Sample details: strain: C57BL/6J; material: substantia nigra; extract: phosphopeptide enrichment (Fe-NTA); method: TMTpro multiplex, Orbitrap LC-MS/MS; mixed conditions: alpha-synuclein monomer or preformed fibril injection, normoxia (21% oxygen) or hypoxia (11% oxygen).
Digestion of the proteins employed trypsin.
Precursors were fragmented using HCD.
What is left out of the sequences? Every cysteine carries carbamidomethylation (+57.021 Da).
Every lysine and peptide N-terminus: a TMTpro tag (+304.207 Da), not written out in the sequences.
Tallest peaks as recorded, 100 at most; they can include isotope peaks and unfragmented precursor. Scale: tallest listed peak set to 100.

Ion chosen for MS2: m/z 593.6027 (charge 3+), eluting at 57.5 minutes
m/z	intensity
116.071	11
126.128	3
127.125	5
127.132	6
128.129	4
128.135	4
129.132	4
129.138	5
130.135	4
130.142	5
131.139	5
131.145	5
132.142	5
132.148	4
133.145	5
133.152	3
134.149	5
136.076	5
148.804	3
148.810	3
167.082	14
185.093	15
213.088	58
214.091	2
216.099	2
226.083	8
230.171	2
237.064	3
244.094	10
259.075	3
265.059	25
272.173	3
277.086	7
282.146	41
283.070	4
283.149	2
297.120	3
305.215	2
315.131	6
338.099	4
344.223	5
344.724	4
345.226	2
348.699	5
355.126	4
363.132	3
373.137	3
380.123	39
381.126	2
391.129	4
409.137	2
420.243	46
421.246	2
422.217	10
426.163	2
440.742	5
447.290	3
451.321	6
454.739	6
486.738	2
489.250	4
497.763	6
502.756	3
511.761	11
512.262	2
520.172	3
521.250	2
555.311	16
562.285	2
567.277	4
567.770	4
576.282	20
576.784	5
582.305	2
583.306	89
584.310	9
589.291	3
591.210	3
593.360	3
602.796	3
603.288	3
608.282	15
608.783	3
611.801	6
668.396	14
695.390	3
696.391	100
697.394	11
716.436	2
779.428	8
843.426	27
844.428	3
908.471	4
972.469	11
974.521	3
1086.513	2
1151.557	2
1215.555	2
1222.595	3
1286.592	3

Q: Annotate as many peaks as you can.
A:
| m/z | ion |
|---|---|
| 116.071 | y1 +P |
| 283.070 | y2 +S(+79.97) |
| 380.123 | y3 +P |
| 420.243 | b1 +D |
| 583.306 | b2 +Y |
| 696.391 | b3 +L |
| 843.426 | b4 +M(+15.99) |
| 972.469 | b5 +E |
| 1086.513 | b6 +N |
| 1215.555 | b7 +E |
| 1286.592 | b8 +A |
| 185.093 | y2-98 |
| 265.059 | y2-18 |
| 282.146 | y3-98 |
| 779.428 | b4-64 |
| 908.471 | b5-64 |
| 1151.557 | b7-64 |
| 1222.595 | b8-64 |
| 555.311 | a2 |
| 668.396 | a3 |
| 216.099 | int(EN-28) |
| 226.083 | int(EN-18) |
| 244.094 | int(EN) |
| 259.075 | int(M(+15.99)E-18) |
| 277.086 | int(M(+15.99)E) |
| 297.120 | int(NEA-18) |
| 315.131 | int(NEA) |
| 355.126 | int(ENE-18) |
| 373.137 | int(ENE) |
| 391.129 | int(M(+15.99)EN) |
| 520.172 | int(M(+15.99)ENE) |
| 136.076 | imm(Y) |
| 305.215 | cleaved tag |
| 126.128 | reporter |
| 127.125 | reporter |
| 127.132 | reporter |
| 128.129 | reporter |
| 128.135 | reporter |
| 129.132 | reporter |
| 129.138 | reporter |
| 130.135 | reporter |
| 130.142 | reporter |
| 131.139 | reporter |
| 131.145 | reporter |
| 132.142 | reporter |
| 132.148 | reporter |
| 133.145 | reporter |
| 133.152 | reporter |
| 134.149 | reporter |
| 283.149 | y3-98 iso1 |
| 381.126 | y3 iso1 |
| 421.246 | b1 iso1 |
| 584.310 | b2 iso1 |
| 697.394 | b3 iso1 |
| 844.428 | b4 iso1 |

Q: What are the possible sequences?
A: DYLM(+15.99)ENEALPS(+79.97)P
Match probability: 0.99

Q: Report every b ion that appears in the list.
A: b1, b2, b3, b4, b5, b6, b7 and b8.

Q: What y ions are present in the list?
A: y1, y2 and y3.